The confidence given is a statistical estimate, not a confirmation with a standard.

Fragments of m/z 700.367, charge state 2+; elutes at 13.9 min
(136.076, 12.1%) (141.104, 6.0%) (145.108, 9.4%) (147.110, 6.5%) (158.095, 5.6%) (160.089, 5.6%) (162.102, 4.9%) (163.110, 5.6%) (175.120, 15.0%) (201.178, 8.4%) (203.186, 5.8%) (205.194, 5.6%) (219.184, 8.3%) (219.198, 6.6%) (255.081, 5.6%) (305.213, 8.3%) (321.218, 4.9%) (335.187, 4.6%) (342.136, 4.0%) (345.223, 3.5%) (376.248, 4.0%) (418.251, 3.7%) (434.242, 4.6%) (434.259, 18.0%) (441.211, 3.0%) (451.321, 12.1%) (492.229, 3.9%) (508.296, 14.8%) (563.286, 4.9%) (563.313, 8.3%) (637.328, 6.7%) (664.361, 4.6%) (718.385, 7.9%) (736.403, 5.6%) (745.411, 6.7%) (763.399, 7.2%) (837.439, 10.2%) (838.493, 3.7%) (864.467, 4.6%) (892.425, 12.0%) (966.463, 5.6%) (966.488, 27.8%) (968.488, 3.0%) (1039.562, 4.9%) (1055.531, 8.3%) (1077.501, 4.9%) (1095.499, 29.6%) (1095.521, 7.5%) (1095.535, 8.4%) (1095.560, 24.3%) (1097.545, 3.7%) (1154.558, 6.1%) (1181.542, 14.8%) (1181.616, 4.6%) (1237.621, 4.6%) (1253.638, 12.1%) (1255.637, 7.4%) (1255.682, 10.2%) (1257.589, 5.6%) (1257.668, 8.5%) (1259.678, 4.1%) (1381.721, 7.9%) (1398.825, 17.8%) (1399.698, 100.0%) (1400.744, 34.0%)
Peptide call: [iTRAQ8plex]-EETVEYVAR (prob. 0.99)
Mods: an iTRAQ 8-plex tag on the N-terminus; Molecular formula: C54[13C]7H98N15[15N]O21
Peak assignments: {"y1": 175.120, "y3": 345.223, "y4": 508.296, "y5": 637.328, "y6": 736.403, "y7": 837.439, "y8": 966.488, "b1": 434.259, "b4": 763.399, "b6": 1055.531, "y1-NH3": 158.095, "y6-H2O": 718.385, "b4-H2O": 745.411, "imm(Y)": 136.076, "intact tag": 305.213}

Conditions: The biological material was derived from Arachis hypogaea. The sample: run type: fraction series; material: shell; extract: high-pH reversed-phase peptide fraction; itraq channels: mixed treatment conditions. The peptides come from proteins digested with trypsin. The spectra were recorded on TripleTOF 5600.